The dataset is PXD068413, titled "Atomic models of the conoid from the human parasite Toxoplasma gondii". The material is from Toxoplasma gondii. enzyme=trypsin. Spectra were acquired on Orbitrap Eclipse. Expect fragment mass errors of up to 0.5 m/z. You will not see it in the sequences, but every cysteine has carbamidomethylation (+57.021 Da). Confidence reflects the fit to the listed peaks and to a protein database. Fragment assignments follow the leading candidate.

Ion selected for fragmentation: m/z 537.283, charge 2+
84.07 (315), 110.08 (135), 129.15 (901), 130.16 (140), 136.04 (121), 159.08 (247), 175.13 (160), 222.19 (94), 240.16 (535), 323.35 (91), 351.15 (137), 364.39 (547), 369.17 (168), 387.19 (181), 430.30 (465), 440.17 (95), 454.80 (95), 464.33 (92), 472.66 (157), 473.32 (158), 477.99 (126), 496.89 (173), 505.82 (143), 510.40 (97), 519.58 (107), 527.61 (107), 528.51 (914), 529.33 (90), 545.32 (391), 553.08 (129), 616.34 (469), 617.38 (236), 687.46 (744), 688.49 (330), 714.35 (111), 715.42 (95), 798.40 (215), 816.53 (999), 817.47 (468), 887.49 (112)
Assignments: y1 +R (175.13), y4 +LAA (430.30), y5 +D (545.32), y6 +A (616.34), y7 +A (687.46), y8 +E (816.53), b3 +EKE (387.19), y8-H2O (798.40), b2-H2O (240.16), b3-H2O (369.17), b4-H2O (440.17), parent-H2O 2+ (528.51), y6 M+1 (617.38), y7 M+1 (688.49), y8 M+1 (817.47)
Interpretation: EKEAADLAAR
Estimated confidence: 0.99
PTMs: none
Formula: C44H76N14O17
Explained intensity: 58%
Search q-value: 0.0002
Protein match: Transmembrane protein (TGME49_313080, A0A125YIQ9)
Protein positions: 204-213
Residues whose order the peaks leave open: E1-K2, L7-A9